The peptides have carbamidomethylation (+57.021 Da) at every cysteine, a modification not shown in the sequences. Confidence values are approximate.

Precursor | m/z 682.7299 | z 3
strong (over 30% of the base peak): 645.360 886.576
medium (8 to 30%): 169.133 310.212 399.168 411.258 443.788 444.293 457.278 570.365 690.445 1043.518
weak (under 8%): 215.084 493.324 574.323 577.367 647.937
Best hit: SPIIYAPSMTVPVLFLLGK (confidence 90%)
Calculated monoisotopic mass: 2045.1635 Da; Intensity explained: 83%; Cleavages seen: 7 of 18; Protein: acylaminoacyl-peptidase (NEZAVI_LOCUS8065, A0A9P0MMM0); Position in protein: 638-656; Species: Nezara viridula; Neutral mass: 2045.168 Da; Stretches of unproven order: S1-I4, P7-T10, P12-V13, F15-K19
Ions assigned: 577.367 y5; 690.445 y6 +L; 886.576 y8 +PV; 443.788 y8^2; 493.324 y9^2 +V; 411.258 b4; 574.323 b5 +Y; 645.360 b6 +A; 1043.518 b10-H2O; 310.212 internal PVL; 457.278 internal PVLF; 570.365 internal PVLFL; 444.293 y8^2 M+1

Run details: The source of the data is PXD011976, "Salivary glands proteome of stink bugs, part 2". The biological material was derived from Nezara viridula. Salivary glands from four mature females dissected, crushed and sonicated in extraction buffer; reduced, alkylated, cleaned up with a 2D Clean-Up Kit, digested in solution with trypsin; LC-MS/MS on Q Exactive Plus, positive ion mode. Recorded for this sample: material: salivary glands; sex and stage: mature female; extract: soluble protein extract, trypsin digest. Cleavage enzyme: trypsin. Acquisition instrument: Q Exactive Plus.